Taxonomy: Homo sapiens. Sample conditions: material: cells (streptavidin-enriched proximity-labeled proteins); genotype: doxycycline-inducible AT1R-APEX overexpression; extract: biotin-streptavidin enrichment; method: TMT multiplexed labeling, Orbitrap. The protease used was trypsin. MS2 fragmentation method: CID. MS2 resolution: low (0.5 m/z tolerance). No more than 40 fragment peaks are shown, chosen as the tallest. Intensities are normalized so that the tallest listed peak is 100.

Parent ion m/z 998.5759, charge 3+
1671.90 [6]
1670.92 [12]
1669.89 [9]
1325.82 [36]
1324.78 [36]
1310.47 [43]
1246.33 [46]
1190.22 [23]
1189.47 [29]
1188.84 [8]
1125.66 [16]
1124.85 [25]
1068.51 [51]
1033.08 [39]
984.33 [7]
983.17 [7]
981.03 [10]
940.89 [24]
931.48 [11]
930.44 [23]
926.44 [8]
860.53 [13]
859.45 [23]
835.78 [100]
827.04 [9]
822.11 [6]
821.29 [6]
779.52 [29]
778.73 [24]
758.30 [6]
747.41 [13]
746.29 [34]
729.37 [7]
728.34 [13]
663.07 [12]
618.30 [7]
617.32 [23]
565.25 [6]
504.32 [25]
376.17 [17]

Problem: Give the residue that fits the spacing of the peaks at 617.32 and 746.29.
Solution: Observed difference: 128.97. Matching residue: glutamate (E). Residue mass: 129.04.

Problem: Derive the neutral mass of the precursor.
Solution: First m/z − 1.00728, then × 3: 2992.706 Da.

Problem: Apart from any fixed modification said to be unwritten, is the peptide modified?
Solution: Yes, the peptide bears a TMT 6/10/11-plex tag on the N-terminus and a TMT 6/10/11-plex tag on K22.

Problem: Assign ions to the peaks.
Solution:
- 376.17: y1 +K(tmt)
- 504.32: y2 +Q
- 617.32: y3 +I
- 746.29: y4 +E
- 859.45: y5 +I
- 930.44: y6 +A
- 1324.78: y10
- 663.07: y10 2+
- 565.25: b3 +(tmt)-HVV
- 728.34: b4 +Y
- 926.44: b6 +PT
- 778.73: b11 2+
- 1669.89: b12 +L
- 835.78: b12 2+
- 940.89: b14 2+ +PL
- 1068.51: b17 2+ +LAA
- 1189.47: b19 2+ +IE
- 1124.85: b18 2+ or y18-H2O 2+
- 618.30: y3 M+1
- 747.41: y4 M+1
- 860.53: y5 M+1
- 931.48: y6 M+1
- 1325.82: y10 M+1

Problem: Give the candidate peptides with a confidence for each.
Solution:
- (tmt)-HVVYPTAWMNQLPLLAAIEIQK(tmt), secure, 99%

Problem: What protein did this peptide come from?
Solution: Biotinidase (BTD, P43251), residues 265 to 286.